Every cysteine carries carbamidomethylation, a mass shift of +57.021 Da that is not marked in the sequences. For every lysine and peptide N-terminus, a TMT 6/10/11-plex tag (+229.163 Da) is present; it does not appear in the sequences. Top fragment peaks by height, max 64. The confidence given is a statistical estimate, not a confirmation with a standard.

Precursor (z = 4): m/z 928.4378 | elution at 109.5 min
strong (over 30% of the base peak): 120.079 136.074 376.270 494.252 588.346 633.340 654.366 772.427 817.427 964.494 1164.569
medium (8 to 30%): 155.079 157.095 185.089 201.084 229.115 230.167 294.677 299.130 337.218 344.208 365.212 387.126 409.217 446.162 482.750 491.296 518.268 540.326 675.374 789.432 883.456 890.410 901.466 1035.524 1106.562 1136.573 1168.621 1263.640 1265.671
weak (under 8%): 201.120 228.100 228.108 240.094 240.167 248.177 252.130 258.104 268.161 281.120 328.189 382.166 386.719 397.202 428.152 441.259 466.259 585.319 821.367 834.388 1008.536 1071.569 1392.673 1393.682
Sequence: NPVNYFAEVEQM(+15.99)AFDPSNM(+15.99)PPGIEPSPDK, very strong, 99%
PTMs: oxidation on M12 and oxidation on M19
Error: -12.5 ppm
Explained intensity: 85%
Protein match: Catalase (Cat, P24270)
Residues: 321-349
Measured neutral mass: 3709.722 Da
Residues whose order the peaks leave open: Q11-M19, G22-I23
Labelled peaks:
120.079	Imm-F
136.074	Imm-Y
155.079	int PG
157.095	int PS-CO
185.089	int PS
201.084	int AE
201.120	int EV-CO
229.115	int EV
230.167	tag ion
240.094	int EQ-H2O
252.130	int PPG
258.104	int EQ
268.161	int PGI
281.120	int PSN-H2O
294.677	y(3)++
299.130	int PSN
344.208	b(1)
365.212	int PPGI
376.270	y(1)
386.719	y(5)++
397.202	int PGIE
441.259	b(2)
446.162	int PSNM(+15.99)
491.296	y(2)
494.252	int PPGIE
540.326	b(3)
588.346	y(3)
633.340	y(10)++
654.366	b(4)
675.374	y(4)
772.427	y(5)
789.432	a(5)
817.427	b(5)
883.456	y(6)-H2O
901.466	y(6)
964.494	b(6)
1035.524	b(7)
1071.569	y(8)
1136.573	a(8)
1164.569	b(8)
1168.621	y(9)
1263.640	b(9)
1265.671	y(10)
1392.673	b(10)
1393.682	b(10) isotope

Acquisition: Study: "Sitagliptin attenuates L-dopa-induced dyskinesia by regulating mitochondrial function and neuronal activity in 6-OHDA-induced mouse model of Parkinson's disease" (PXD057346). The biological material was derived from Mus musculus. Sample details: run type: fraction series; material: striatum; mixed conditions: vehicle + L-dopa and sitagliptin + L-dopa; fraction: fraction 01. Protein cleavage by trypsin. Acquisition details: instrument Orbitrap Exploris 240, fragmentation HCD.